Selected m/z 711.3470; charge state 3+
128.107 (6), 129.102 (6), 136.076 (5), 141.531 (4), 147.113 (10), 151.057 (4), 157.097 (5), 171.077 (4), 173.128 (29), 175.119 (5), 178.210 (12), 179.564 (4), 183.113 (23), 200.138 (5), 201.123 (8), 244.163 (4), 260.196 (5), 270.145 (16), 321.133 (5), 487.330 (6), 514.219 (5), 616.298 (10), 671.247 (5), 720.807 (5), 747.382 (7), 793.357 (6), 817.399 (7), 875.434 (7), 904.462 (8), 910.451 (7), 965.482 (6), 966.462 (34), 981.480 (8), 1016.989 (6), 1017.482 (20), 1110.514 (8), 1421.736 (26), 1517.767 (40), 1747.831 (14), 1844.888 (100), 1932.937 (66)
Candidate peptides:
- VTSPDDTREQVEQC(+57.02)LNIK (prob. 0.99)
Modifications: carbamidomethylation on C14
Molecular formula: C87H146N26O34S
Theoretical neutral mass: 2131.0215 Da
Mass error: -1.1 ppm
Intensity explained: 55%
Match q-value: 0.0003
Source protein: Phosphomannomutase (LOC113508098, A0A7E5X131)
Position in protein: 233-250
Stretches of unproven order: T7-V11, E12-C14, L15-N16
Interpreted peaks: 1844.89 y15, 1517.77 y12, 966.46 y16(2+), 173.13 a2, 183.11 b2-18, 270.15 b3-18, 1747.83 y14, 147.11 y1, 904.46 y7, 201.12 b2, 129.10 y1-18, 1016.99 y17(2+), 487.33 y4, 260.20 y2, 244.16 y4(2+)

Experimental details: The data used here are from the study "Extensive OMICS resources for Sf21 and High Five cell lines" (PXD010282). The study covers Spodoptera frugiperda and Trichoplusia ni. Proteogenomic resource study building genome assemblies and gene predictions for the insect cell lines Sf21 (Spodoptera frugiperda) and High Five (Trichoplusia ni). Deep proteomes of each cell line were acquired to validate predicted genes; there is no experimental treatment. Sample conditions: strain: High Five; material: cells; extract: tryptic peptides, high pH reversed-phase prefractionated; method: MaxQuant Andromeda peak list, HCD FTMS. Protein cleavage by trypsin. Multiply charged fragments may be listed at their singly charged m/z, since the data were charge-deconvoluted.